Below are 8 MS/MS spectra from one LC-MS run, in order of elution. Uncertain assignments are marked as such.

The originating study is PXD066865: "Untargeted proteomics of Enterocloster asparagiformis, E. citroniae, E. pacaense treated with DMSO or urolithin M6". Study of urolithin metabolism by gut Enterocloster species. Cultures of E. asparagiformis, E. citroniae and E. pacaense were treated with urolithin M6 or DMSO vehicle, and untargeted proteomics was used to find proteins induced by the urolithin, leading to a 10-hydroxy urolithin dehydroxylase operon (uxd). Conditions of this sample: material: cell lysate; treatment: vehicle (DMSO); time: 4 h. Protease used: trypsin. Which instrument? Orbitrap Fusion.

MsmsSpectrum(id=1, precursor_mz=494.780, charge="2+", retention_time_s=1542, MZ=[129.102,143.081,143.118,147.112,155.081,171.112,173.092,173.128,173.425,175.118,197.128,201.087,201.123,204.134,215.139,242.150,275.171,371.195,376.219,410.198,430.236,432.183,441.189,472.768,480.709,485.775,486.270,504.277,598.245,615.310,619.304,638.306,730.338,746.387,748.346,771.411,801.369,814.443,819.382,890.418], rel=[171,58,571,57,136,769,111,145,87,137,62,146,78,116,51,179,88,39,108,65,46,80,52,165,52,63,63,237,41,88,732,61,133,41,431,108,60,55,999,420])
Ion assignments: none
Sequence: unidentified

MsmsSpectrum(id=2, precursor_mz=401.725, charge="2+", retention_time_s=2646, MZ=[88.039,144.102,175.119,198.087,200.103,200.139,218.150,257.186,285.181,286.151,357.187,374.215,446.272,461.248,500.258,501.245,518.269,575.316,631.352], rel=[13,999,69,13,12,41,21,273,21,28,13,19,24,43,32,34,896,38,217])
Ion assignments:
ion	m/z
y1	175.12
y4	446.27
y5	575.32
a2	200.14
Sequence: NLETAVR
ID confidence: 75%

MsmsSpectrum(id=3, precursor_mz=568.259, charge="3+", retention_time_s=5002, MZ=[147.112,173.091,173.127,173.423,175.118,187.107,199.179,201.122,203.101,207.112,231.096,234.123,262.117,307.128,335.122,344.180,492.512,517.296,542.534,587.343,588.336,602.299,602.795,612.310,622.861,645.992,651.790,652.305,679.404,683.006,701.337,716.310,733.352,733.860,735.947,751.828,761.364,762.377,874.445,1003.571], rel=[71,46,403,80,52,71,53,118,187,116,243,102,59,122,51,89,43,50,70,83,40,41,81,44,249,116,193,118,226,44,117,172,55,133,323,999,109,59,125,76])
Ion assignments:
ion	m/z
y1	175.12
y10(2+)	651.79
y11(2+)	716.31
y12(2+)	751.83
b2	201.12
a2	173.13
Sequence: SIAENMYC[+58.0055]GRFPTR
ID confidence: 75%

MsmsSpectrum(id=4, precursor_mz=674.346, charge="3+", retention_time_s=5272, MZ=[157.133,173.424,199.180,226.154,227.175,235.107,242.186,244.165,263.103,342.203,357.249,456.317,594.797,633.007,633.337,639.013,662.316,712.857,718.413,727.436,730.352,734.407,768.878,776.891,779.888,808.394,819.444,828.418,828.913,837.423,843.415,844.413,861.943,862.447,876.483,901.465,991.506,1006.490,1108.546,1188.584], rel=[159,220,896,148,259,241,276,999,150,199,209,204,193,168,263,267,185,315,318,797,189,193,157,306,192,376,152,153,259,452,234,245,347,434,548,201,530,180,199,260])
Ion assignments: none
Sequence: not identified

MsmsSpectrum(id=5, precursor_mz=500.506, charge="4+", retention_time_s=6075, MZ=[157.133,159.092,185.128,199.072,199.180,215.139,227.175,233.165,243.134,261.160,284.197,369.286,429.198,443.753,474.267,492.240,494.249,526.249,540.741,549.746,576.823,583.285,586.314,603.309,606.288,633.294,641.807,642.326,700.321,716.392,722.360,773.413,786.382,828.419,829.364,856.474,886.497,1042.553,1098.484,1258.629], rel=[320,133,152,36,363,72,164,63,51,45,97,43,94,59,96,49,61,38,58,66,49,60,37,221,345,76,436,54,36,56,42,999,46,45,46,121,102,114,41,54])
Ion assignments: none
Sequence: unknown

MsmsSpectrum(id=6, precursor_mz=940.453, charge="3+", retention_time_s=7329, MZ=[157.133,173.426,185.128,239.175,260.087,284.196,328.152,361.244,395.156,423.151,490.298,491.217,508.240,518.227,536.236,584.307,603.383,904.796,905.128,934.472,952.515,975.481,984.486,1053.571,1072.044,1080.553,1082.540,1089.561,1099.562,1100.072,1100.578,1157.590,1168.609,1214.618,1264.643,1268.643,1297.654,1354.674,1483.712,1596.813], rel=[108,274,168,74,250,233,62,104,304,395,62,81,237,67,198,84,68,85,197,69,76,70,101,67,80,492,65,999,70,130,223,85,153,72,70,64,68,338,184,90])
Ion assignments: none
Sequence: no confident match
Part of the spectrum fits: LAVLEGEDISDTYITLK (2+, m/z 940.50): b2 185.13, b3 284.20, y3 361.24, y10 1168.61, y11 1297.65, y12 1354.67, y13 1483.71

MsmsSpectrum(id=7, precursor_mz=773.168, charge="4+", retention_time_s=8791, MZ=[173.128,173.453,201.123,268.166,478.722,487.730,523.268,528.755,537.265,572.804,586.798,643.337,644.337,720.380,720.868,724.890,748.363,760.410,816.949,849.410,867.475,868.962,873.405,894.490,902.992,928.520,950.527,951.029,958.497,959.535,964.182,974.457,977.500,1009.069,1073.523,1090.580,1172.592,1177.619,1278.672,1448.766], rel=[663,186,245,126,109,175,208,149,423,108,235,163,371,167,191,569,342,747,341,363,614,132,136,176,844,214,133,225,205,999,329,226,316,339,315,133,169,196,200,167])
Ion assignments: none
Sequence: not identified

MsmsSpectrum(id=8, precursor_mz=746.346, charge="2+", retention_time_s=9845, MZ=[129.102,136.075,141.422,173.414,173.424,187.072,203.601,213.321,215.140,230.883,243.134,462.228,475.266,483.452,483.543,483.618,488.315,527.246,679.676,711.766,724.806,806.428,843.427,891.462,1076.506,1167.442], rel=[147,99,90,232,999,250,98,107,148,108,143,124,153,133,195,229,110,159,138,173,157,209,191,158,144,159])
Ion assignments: none
Sequence: no peptide assigned